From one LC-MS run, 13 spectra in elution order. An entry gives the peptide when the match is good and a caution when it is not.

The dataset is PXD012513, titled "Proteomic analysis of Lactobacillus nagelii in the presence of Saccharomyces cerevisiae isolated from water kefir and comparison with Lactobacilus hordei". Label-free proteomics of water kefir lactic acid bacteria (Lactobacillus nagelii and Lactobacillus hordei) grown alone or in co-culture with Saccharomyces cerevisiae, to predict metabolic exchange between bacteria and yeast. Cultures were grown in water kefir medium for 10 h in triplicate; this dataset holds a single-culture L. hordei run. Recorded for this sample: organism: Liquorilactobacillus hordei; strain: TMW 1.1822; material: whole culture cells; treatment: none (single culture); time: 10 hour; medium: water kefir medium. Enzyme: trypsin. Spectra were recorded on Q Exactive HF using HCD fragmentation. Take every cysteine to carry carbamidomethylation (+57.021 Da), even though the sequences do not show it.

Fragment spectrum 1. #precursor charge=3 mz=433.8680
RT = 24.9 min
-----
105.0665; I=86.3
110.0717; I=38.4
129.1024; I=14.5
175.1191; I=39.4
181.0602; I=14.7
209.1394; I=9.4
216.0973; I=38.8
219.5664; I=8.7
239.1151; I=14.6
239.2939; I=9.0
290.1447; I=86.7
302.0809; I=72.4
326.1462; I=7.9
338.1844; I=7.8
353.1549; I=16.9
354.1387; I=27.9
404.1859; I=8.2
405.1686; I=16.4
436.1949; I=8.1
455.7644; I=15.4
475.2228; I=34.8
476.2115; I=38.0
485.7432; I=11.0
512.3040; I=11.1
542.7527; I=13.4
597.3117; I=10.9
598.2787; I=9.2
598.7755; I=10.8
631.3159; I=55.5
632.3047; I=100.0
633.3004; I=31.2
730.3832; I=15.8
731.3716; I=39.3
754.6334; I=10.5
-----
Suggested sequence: none found

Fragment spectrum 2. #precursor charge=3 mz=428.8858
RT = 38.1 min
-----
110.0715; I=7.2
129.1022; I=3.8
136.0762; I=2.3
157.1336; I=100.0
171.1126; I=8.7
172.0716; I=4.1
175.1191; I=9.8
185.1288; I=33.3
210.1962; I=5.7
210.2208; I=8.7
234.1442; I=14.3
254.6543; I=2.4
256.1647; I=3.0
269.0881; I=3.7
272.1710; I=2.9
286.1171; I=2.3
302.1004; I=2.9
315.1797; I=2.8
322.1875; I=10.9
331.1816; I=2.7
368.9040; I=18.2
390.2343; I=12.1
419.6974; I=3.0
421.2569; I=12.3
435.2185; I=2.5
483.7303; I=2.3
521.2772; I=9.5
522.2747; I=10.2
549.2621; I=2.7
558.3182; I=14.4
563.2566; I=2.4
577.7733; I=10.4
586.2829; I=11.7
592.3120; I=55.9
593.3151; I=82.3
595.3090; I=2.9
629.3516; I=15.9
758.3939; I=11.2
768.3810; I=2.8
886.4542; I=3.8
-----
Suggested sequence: not identified

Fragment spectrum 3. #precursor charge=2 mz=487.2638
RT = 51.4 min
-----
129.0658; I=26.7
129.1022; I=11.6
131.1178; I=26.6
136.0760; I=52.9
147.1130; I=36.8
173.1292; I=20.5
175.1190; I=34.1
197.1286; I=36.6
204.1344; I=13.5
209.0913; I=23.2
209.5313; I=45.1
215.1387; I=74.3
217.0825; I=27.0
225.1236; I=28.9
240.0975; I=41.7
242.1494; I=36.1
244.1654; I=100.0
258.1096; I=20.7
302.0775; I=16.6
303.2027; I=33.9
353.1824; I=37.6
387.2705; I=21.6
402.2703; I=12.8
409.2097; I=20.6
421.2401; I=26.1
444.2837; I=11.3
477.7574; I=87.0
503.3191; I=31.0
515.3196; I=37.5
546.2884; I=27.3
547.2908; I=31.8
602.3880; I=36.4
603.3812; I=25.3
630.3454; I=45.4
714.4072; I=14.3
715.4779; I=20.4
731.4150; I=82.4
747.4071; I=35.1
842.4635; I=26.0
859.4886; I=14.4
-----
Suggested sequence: ELTDASLPK
Confidence: 0.95
Other contenders: nothing close
Annotation: {"y1-H2O+": 129.1022, "y1+": 147.1130, "a2+": 215.1387, "b2-H2O+": 225.1236, "y2+": 244.1654, "y4+": 444.2837, "y5+": 515.3196, "y6+": 630.3454}
Probable co-eluting peptide: EQIVTVVGK/2 at m/z 486.79, with y2+ 204.1344, b2+ 258.1096, y3+ 303.2027, y4+ 402.2703, y5+ 503.3191, y6+ 602.3880

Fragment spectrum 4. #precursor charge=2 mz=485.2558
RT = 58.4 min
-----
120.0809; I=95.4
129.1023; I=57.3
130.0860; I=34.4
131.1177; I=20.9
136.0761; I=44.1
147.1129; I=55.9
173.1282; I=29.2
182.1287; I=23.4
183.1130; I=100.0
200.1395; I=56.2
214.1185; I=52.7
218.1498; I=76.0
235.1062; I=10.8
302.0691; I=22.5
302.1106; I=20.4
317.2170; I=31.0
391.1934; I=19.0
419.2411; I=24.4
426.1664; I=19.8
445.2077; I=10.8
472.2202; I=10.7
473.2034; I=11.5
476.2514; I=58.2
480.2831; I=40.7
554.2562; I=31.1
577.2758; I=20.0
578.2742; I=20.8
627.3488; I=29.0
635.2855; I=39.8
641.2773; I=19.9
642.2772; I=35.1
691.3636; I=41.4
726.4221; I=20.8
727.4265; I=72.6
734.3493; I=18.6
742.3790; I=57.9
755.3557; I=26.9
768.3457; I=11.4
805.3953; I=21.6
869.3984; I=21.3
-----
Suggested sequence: QVDFYVAK
Confidence: 0.99
Other contenders: nothing close
Annotation: {"imm(F)": 120.0809, "y1-H2O+": 129.1023, "y1-NH3+": 130.0860, "imm(Y)": 136.0761, "y1+": 147.1129, "a2+": 200.1395, "y2+": 218.1498, "y3+": 317.2170, "int. DFY": 426.1664, "b4-H2O+": 472.2202, "b4-NH3+": 473.2034, "precursor-H2O++": 476.2514, "y4+": 480.2831, "y5+": 627.3488, "b5-H2O+": 635.2855, "b6-H2O+": 734.3493, "y6+": 742.3790, "b7-H2O+": 805.3953}

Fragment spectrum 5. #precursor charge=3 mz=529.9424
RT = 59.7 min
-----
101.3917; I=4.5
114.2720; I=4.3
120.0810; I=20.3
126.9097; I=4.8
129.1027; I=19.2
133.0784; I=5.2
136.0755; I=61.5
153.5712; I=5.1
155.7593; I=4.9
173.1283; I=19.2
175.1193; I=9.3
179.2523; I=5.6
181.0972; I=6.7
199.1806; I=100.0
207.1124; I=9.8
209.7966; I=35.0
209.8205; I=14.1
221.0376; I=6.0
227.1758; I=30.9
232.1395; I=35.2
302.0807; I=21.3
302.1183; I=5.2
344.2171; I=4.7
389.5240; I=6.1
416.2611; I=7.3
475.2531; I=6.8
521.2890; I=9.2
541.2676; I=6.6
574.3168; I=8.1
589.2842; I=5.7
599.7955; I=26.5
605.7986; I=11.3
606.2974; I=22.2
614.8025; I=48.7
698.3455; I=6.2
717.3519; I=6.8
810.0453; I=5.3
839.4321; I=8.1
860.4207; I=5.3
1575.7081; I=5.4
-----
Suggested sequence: unknown

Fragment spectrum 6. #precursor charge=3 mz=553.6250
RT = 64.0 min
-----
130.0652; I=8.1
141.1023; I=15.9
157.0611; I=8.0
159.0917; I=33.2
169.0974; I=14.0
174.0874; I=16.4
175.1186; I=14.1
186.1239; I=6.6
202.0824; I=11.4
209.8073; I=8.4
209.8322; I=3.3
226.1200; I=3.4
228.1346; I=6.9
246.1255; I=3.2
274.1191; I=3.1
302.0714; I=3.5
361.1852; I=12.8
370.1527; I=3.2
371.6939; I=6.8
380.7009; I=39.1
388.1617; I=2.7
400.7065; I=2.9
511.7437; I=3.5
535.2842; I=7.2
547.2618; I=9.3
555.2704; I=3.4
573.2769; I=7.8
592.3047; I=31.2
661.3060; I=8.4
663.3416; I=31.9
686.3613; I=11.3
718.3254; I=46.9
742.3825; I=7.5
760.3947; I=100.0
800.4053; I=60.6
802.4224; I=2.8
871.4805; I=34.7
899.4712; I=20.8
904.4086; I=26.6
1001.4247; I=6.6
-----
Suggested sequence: unassigned

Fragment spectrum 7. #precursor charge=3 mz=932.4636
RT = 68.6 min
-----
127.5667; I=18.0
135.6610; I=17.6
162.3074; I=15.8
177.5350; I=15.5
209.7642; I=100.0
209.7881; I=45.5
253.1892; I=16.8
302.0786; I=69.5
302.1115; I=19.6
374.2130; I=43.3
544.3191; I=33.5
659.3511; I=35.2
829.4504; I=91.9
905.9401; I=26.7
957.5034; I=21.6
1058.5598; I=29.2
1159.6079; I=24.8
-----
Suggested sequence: not identified

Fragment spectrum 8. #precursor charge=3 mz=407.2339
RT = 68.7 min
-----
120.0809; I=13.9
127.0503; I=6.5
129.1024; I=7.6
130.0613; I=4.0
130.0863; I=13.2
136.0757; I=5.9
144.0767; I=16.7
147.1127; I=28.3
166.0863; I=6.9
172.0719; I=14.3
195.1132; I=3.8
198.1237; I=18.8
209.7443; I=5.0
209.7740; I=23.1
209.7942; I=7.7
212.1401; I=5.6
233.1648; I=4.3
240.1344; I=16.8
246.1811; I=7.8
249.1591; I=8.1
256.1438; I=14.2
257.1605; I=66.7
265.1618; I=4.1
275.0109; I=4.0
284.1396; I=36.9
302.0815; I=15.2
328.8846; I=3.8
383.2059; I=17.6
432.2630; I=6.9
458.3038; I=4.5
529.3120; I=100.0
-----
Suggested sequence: unidentified

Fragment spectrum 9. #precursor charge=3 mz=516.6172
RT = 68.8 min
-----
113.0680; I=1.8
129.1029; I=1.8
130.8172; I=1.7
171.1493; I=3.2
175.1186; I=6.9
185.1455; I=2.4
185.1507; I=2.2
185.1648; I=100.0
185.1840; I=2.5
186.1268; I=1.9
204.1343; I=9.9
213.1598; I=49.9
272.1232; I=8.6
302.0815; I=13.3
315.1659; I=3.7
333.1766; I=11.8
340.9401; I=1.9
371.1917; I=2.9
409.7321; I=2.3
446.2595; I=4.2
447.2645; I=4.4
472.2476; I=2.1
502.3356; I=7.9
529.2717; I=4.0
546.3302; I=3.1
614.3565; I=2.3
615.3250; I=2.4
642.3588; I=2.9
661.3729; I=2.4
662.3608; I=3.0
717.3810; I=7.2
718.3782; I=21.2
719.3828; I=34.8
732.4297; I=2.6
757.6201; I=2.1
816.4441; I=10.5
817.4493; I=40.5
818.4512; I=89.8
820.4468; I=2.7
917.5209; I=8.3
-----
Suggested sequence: unknown

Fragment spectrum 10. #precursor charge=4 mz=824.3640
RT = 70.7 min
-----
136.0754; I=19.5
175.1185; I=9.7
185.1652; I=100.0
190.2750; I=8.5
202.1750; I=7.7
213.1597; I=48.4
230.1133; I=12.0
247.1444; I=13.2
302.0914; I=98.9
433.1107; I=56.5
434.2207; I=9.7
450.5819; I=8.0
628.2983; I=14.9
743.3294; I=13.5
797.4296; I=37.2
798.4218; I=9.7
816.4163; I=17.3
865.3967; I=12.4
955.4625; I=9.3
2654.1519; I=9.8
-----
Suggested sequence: VIAGGYNGSVSGDEHCIENGCYLVDGHCVR
Confidence: 0.60
Other contenders: none of these, probability 0.40
Annotation: {"imm(Y)": 136.0754, "y1+": 175.1185, "a2+": 185.1652, "b2+": 213.1597, "y3+": 434.2207, "y5+": 628.2983, "y6+": 743.3294, "y8+": 955.4625}

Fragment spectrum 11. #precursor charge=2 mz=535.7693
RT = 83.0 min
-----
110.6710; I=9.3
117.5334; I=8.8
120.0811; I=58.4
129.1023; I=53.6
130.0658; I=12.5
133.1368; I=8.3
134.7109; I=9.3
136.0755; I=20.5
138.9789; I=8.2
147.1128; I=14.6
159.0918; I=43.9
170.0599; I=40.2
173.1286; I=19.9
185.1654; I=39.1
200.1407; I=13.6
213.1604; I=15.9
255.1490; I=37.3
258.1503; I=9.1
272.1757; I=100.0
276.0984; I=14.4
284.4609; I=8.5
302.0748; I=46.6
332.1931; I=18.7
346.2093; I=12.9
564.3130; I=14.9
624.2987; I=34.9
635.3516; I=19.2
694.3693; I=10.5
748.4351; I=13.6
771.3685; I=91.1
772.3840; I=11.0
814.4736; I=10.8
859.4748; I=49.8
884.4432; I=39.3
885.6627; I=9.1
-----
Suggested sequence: WLFYEGGAK
Confidence: 0.95
Other contenders: nothing close
Annotation: {"imm(F)": 120.0811, "y1-H2O+": 129.1023, "imm(Y)": 136.0755, "y1+": 147.1128, "imm(W)": 159.0918, "y2-H2O+": 200.1407, "a2+": 272.1757, "y4+": 332.1931, "y6+": 624.2987, "y7+": 771.3685, "y8+": 884.4432}

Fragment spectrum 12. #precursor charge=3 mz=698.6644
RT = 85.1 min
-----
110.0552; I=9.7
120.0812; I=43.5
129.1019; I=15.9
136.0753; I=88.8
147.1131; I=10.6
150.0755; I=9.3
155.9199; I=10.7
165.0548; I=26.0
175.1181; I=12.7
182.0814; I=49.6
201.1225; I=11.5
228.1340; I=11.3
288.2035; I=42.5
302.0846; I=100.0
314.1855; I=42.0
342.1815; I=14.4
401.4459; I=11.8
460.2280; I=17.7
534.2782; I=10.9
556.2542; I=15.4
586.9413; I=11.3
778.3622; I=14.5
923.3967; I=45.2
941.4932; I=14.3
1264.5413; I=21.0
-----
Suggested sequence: no reliable match

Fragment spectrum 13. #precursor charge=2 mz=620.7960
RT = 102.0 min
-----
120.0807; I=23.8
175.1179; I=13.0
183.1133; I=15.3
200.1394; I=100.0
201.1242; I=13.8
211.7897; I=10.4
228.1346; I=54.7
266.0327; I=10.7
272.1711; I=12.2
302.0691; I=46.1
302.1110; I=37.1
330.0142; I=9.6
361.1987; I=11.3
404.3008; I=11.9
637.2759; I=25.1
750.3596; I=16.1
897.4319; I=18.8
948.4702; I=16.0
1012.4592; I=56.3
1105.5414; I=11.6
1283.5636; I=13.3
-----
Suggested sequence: unassigned